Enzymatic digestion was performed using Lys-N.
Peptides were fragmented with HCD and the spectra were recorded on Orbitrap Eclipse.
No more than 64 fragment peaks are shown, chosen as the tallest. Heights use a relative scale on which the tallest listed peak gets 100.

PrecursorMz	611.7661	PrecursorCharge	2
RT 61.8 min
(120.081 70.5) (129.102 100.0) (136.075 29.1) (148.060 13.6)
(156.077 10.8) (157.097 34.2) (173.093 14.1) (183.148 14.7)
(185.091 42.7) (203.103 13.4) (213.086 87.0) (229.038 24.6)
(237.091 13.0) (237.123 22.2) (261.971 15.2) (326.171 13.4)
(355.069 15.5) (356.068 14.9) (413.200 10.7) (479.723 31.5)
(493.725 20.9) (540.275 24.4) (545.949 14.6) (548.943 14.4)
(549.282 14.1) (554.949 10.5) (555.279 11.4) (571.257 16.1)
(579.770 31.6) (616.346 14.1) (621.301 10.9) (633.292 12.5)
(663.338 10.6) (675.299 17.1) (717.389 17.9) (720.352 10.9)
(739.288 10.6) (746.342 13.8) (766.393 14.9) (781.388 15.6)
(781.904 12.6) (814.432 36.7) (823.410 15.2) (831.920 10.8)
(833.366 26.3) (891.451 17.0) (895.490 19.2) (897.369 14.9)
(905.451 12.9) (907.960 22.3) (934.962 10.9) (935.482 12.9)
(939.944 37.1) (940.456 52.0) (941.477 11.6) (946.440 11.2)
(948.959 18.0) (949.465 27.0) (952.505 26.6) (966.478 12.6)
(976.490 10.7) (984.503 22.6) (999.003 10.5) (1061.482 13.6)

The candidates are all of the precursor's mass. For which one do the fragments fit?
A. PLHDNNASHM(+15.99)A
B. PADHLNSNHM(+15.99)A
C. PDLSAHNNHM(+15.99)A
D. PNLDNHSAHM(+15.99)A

Final answer: C, PDLSAHNNHM(+15.99)A. Count of matched b and y ions: 2 for A, 2 for B, 8 for C and 2 for D.

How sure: 99%
Matched peaks:
| m/z | ion |
|---|---|
| 237.091 | y2 |
| 739.288 | y6 |
| 897.369 | y8 |
| 213.086 | b2 |
| 326.171 | b3 |
| 413.200 | b4 |
| 621.301 | b6 |
| 493.725 | b9 2+ |
| 173.093 | y2-CH4SO |
| 675.299 | y6-CH4SO |
| 833.366 | y8-CH4SO |
| 1061.482 | y10-CH4SO |
| 185.091 | a2 |
| 579.770 | prec-CH4SO 2+ |